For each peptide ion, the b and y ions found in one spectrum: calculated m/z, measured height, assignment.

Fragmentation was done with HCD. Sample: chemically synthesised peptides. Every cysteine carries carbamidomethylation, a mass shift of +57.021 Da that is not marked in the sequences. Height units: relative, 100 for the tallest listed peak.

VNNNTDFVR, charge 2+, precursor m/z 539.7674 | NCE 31
175.119 ... 44 <y1+>;
214.119 ... 43 <b2+>;
274.187 ... 12 <y2+>;
328.162 ... 7 <b3+>;
421.256 ... 33 <y3+>;
442.204 ... 4 <b4+>;
490.233 ... 11 <y8++>;
536.283 ... 37 <y4+>;
543.252 ... 10 <b5+>;
637.330 ... 54 <y5+>;
751.373 ... 43 <y6+>;
865.416 ... 100 <y7+>;
904.416 ... 7 <b8+>;
979.459 ... 37 <y8+>

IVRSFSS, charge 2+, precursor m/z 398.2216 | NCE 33
106.050 ... 58 <y1+>;
193.082 ... 24 <y2+>;
213.160 ... 11 <b2+>;
369.261 ... 20 <b3+>;
456.293 ... 29 <b4+>;
583.283 ... 67 <y5+>;
603.361 ... 47 <b5+>;
682.352 ... 100 <y6+>;
690.393 ... 24 <b6+>

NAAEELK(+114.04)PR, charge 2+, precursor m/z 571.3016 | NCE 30
175.119 ... 10 <y1+>;
186.087 ... 59 <b2+>;
257.124 ... 33 <b3+>;
272.172 ... 57 <y2+>;
386.167 ... 8 <b4+>;
443.243 ... 3 <y6++>;
478.762 ... 8 <y7++>;
514.310 ... 37 <y3+>;
515.210 ... 5 <b5+>;
627.394 ... 40 <y4+>;
628.294 ... 5 <b6+>;
756.436 ... 63 <y5+>;
870.432 ... 4 <b7+>;
885.479 ... 93 <y6+>;
956.516 ... 100 <y7+>;
1027.553 ... 4 <y8+>

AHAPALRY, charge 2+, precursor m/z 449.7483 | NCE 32
182.081 ... 11 <y1+>;
209.103 ... 100 <b2+>;
280.140 ... 29 <b3+>;
310.182 ... 1 <y5++>;
338.182 ... 2 <y2+>;
414.230 ... 7 <y7++>;
522.303 ... 2 <y4+>;
619.356 ... 83 <y5+>;
690.393 ... 71 <y6+>;
827.452 ... 1 <y7+>

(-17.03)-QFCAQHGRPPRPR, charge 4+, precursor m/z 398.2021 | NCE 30
175.119 ... 3 <y1+>;
259.108 ... 8 <b2+>;
272.172 ... 2 <y2+>;
279.172 ... 4 <y7+++>;
311.693 ... 6 <y5++>;
324.858 ... 26 <y8+++>;
367.544 ... 12 <y9+++>;
391.223 ... 100 <y10+++>;
418.254 ... 11 <y7++>;
419.138 ... 9 <b3+>;
444.567 ... 100 <y11+++>;
486.784 ... 22 <y8++>;
493.590 ... 3 <y12+++>;
550.813 ... 6 <y9++>;
586.331 ... 4 <y10++>;
622.378 ... 2 <y5+>

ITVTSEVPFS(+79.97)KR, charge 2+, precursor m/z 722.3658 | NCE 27
175.119 ... 34 <y1+>;
215.139 ... 33 <b2+>;
303.214 ... 20 <y2+>;
415.255 ... 14 <b4+>;
565.766 ... 31 <y9++>;
615.300 ... 49 <y10++>;
631.330 ... 17 <b6+>;
665.824 ... 28 <y11++>;
714.333 ... 100 <y5+>;
730.398 ... 18 <b7+>;
813.402 ... 29 <y6+>;
1029.476 ... 41 <y8+>;
1130.524 ... 48 <y9+>;
1229.593 ... 18 <y10+>

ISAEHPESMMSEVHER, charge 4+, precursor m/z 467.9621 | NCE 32
175.119 ... 26 <y1+>;
201.123 ... 16 <b2+>;
221.114 ... 28 <y3++>;
270.648 ... 22 <y4++>;
304.162 ... 21 <y2+>;
335.169 ... 5 <y5++>;
378.685 ... 21 <y6++>;
412.178 ... 1 <y10+++>;
441.220 ... 79 <y3+>;
444.206 ... 11 <y7++>;
444.529 ... 8 <y11+++>;
490.215 ... 16 <y12+++>;
509.726 ... 2 <y8++>;
533.229 ... 2 <y13+++>;
538.262 ... 3 <b5+>;
540.289 ... 55 <y4+>;
553.242 ... 8 <y9++>;
556.908 ... 9 <y14+++>;
557.239 ... 6 <b10++>;
585.919 ... 41 <y15+++>;
617.763 ... 5 <y10++>;
666.290 ... 54 <y11++>;
669.331 ... 36 <y5+>;
734.819 ... 7 <y12++>;
756.363 ... 100 <y6+>;
799.340 ... 2 <y13++>;
887.404 ... 34 <y7+>;
1018.444 ... 7 <y8+>;
1105.476 ... 18 <y9+>;
1234.519 ... 8 <y10+>;
1331.572 ... 4 <y11+>

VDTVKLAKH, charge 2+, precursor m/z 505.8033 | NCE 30
156.077 ... 100 <y1+>;
215.103 ... 14 <b2+>;
284.172 ... 4 <y2+>;
316.150 ... 16 <b3+>;
355.209 ... 6 <y3+>;
398.756 ... 28 <y7++>;
415.219 ... 6 <b4+>;
456.269 ... 24 <y8++>;
468.293 ... 7 <y4+>;
543.314 ... 4 <b5+>;
596.388 ... 17 <y5+>;
656.398 ... 14 <b6+>;
695.456 ... 7 <y6+>;
727.435 ... 19 <b7+>;
796.504 ... 9 <y7+>;
855.530 ... 14 <b8+>;
911.531 ... 4 <y8+>

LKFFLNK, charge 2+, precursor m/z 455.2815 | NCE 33
147.113 ... 19 <y1+>;
242.186 ... 20 <b2+>;
261.156 ... 75 <y2+>;
374.240 ... 45 <y3+>;
389.255 ... 11 <b3+>;
398.739 ... 27 <y6++>;
521.308 ... 37 <y4+>;
536.323 ... 9 <b4+>;
649.407 ... 2 <b5+>;
668.377 ... 100 <y5+>;
796.472 ... 21 <y6+>

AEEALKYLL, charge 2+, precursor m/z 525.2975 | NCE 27
132.102 ... 47 <y1+>;
201.087 ... 100 <b2+>;
245.186 ... 11 <y2+>;
330.130 ... 23 <b3+>;
401.167 ... 16 <b4+>;
403.208 ... 3 <b7++>;
408.249 ... 4 <y3+>;
425.258 ... 2 <y7++>;
459.750 ... 2 <b8++>;
489.779 ... 2 <y8++>;
514.251 ... 13 <b5+>;
536.344 ... 27 <y4+>;
642.346 ... 8 <b6+>;
649.428 ... 24 <y5+>;
720.465 ... 28 <y6+>;
805.409 ... 36 <b7+>;
849.508 ... 50 <y7+>;
918.493 ... 29 <b8+>;
978.551 ... 2 <y8+>